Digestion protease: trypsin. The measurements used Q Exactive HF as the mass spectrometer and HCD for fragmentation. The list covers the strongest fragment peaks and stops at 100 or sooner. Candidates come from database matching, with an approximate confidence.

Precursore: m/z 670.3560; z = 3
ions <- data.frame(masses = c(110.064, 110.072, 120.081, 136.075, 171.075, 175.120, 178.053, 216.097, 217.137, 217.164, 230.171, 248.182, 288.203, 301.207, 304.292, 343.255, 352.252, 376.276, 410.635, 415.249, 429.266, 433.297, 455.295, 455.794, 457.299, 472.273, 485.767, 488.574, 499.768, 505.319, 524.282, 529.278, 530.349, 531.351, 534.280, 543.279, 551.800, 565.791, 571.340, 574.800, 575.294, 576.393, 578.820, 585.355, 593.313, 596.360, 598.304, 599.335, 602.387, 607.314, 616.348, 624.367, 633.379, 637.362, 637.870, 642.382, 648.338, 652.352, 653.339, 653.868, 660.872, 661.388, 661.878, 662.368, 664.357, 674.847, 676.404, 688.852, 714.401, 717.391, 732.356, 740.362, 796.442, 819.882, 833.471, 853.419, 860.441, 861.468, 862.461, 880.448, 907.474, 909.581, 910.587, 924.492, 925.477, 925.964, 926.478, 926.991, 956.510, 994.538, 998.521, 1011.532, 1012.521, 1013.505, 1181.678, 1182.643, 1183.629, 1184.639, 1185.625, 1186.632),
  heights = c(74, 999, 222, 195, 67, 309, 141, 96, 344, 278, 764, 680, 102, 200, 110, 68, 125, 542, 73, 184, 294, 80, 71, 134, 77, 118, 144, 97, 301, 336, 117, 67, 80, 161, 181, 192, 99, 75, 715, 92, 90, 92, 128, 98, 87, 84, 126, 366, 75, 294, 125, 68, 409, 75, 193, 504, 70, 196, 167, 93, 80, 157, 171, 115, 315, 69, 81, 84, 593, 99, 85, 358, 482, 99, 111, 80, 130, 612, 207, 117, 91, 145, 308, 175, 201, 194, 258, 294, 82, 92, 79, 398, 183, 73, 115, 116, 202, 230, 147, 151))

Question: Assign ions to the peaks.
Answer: imm H = 110.072, imm F = 120.081, imm Y = 136.075, whole tag = 230.171, y1 = 376.276, b2 = 457.299, b6++ = 499.768, y2 = 505.319, b7-H2O++ = 534.280, b7++ = 543.279, y7-H2O++ = 565.791, y7++ = 574.800, b3 = 585.355, b8-H2O++ = 598.304, b8++ = 607.314, y3-NH3 = 616.348, y3 = 633.379, y8++ = 648.338, p-H2O+++ = 664.357, b9++ = 688.852, b4 = 714.401, y4 = 796.442, a5 = 833.471, b5 = 861.468, y5-NH3 = 907.474, y5 = 924.492, b6 = 998.521, y6 = 1011.532

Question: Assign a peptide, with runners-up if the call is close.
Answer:
1. (+229.16)-NLQEFHSQYQEK(+229.16), confident, 98%

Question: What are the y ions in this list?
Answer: y1, y2, y3, y4, y5, y6, y7 and y8.

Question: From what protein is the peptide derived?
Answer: Phosphatidylinositol 3-kinase regulatory subunit gamma (Pik3r3, Q63789), residues 180 to 191.